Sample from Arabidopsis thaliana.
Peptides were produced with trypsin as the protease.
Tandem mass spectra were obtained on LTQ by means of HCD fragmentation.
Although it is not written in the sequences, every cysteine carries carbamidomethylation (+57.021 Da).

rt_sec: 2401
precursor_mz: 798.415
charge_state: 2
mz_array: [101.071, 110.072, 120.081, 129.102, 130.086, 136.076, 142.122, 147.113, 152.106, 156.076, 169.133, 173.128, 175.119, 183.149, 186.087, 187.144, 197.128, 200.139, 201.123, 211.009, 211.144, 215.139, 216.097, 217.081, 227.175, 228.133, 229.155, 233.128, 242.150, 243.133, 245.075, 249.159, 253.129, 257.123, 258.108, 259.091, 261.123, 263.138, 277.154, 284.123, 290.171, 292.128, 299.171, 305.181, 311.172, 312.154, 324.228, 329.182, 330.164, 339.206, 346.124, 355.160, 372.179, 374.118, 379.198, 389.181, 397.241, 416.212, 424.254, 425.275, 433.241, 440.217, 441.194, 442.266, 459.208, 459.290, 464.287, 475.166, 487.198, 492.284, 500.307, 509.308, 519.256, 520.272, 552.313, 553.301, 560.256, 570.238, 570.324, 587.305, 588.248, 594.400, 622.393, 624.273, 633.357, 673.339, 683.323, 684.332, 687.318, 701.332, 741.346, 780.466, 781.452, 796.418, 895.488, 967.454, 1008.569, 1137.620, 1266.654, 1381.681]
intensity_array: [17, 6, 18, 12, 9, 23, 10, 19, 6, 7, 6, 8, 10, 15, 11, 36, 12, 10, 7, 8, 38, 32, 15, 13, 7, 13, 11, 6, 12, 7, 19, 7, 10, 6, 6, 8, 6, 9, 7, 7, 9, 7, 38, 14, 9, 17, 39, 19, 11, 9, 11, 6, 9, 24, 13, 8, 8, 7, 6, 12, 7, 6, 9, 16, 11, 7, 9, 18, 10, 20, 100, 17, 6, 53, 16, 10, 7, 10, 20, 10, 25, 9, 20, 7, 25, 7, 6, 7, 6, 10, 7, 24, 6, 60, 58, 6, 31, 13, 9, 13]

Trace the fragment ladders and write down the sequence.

Given a precursor m/z of 798.415 and a charge of 2+, the neutral mass equals 1594.815 Da.

Reading the y ions from the C-terminus, with water plus a proton (19.018) as the start:
y1 147.113: +128.095 = K
y3 305.181: +158.068 = a gap that may be A + S, or G + T (this step gives no order)
y4 433.241: +128.060 = Q
y5 520.272: +87.031 = S
y6 633.357: +113.085 = L/I
y7 796.418: +163.061 = Y
y8 895.488: +99.070 = V
y9 1008.569: +113.081 = L/I
y10 1137.620: +129.051 = E
y11 1266.654: +129.034 = E
y12 1381.681: +115.027 = D
Going from the last y ion to the whole peptide (MH+): 214.14 = a gap that may be L/I + T (this step gives no order)

In the b series, reading runs from the N-terminus and begins at a proton (1.007):
b2 215.139: +214.132 = a gap that may be L/I + T (this step gives no order)
b3 330.164: +115.025 = D
b4 459.208: +129.044 = E
b5 588.248: +129.040 = E
b6 701.332: +113.084 = L/I

These singly charged ions give only part of the sequence: <gap 214.132>DEELVYLSQ<gap 158.068>K. I and L are not distinguished.

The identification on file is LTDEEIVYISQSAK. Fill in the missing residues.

214.132 Da is LT, whose residues add up to 214.132.
158.068 Da is SA, whose residues add up to 158.069.
Peptide mass: 1594.809 Da (calculated).

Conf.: 99%
What each peak is:
* 147.113 = y1
* 305.181 = y3
* 433.241 = y4
* 520.272 = y5
* 633.357 = y6
* 796.418 = y7
* 895.488 = y8
* 1008.569 = y9
* 1137.620 = y10
* 1266.654 = y11
* 1381.681 = y12
* 215.139 = b2
* 330.164 = b3
* 459.208 = b4
* 588.248 = b5
* 701.332 = b6
* 129.102 = y1-18
* 130.086 = y1-17
* 200.139 = y2-18
* 201.123 = y2-17
* 416.212 = y4-17
* 197.128 = b2-18
* 312.154 = b3-18
* 441.194 = b4-18
* 570.238 = b5-18
* 683.323 = b6-18
* 187.144 = a2
* 560.256 = a5
* 673.339 = a6
* 311.172 = internal ISQ-18
* 329.182 = internal ISQ
* 346.124 = internal TDE
* 372.179 = internal EEI
* 374.118 = internal DEE
* 475.166 = internal TDEE
* 101.071 = imm Q
* 136.076 = imm Y